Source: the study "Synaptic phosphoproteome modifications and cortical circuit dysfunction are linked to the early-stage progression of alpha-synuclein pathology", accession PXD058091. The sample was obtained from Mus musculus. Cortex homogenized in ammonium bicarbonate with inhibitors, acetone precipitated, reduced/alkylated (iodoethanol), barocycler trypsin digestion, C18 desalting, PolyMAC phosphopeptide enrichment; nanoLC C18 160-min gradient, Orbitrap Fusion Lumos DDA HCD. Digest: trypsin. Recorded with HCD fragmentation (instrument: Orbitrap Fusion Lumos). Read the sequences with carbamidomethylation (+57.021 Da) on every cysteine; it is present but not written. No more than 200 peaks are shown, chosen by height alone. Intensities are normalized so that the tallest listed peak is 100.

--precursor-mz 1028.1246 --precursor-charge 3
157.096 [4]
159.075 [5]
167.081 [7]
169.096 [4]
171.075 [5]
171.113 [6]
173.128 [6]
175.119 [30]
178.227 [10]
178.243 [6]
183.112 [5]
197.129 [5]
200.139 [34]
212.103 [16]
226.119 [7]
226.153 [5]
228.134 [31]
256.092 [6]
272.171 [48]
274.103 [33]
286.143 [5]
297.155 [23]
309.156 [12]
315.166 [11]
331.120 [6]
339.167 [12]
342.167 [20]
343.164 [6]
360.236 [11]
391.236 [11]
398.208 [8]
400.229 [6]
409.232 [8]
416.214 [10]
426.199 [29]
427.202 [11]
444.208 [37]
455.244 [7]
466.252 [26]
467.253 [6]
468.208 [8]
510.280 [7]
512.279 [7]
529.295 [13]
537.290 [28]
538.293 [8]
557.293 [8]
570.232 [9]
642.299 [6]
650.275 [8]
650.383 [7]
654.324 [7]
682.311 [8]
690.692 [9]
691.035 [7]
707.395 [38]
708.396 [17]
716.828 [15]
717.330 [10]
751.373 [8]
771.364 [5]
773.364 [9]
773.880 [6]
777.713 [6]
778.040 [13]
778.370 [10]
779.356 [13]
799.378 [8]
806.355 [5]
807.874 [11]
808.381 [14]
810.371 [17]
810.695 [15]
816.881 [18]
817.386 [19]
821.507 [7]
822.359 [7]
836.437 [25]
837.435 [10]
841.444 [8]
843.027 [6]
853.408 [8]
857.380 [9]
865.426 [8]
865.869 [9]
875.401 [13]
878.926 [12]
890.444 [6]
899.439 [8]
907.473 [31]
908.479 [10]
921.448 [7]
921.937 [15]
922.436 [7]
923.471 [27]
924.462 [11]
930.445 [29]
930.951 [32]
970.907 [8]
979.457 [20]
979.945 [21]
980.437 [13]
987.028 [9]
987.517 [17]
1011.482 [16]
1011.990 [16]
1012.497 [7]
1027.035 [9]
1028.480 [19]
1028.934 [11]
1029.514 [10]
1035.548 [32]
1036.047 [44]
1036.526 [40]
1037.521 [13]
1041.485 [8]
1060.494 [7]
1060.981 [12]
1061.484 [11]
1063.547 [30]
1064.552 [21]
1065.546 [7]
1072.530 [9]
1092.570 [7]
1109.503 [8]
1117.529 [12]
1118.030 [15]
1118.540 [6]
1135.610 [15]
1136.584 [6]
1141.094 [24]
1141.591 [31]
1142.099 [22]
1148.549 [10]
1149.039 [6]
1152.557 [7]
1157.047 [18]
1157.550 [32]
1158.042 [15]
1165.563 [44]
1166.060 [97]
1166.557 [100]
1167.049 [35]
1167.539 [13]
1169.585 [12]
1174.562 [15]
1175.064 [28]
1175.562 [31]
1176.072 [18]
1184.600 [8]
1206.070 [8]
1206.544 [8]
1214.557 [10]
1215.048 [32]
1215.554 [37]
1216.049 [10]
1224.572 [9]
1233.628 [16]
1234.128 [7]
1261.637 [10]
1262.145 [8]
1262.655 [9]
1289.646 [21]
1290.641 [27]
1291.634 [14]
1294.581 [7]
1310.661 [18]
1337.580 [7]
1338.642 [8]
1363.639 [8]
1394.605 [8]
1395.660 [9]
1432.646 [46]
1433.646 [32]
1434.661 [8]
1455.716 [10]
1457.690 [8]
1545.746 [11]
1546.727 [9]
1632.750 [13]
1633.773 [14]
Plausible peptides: {"TGDLGIPPNPEDRS(ph)PS(ph)PEPIYNSEGKR": "good"}
Modifications: phosphorylation on S14 and phosphorylation on S16
Precursor mass error: +1.2 ppm
Share of listed intensity explained: 13%
From protein: Splicing factor 1 (Sf1, Q64213)
Residues: 67-93
Residues the ladder does not order: T1-G2, L4-G5, P7-S16, P17-E18, P19-I20, Y21-E24, G25-K26
Fragment ions: b2 = 159.08, y1 = 175.12, b3-H2O = 256.09, b3 = 274.10, y3 = 360.24, a5 = 416.21, b5-H2O = 426.20, b5-H2O iso1 = 427.20, b5 = 444.21, a6 = 529.30, b6 = 557.29, y7 = 853.41, y9 = 1063.55, y9 iso1 = 1064.55, y9 iso2 = 1065.55, y21-H3PO4(2+) = 1214.56, y11 = 1289.65, y11 iso1 = 1290.64, y11 iso2 = 1291.63, y13-H3PO4 = 1455.72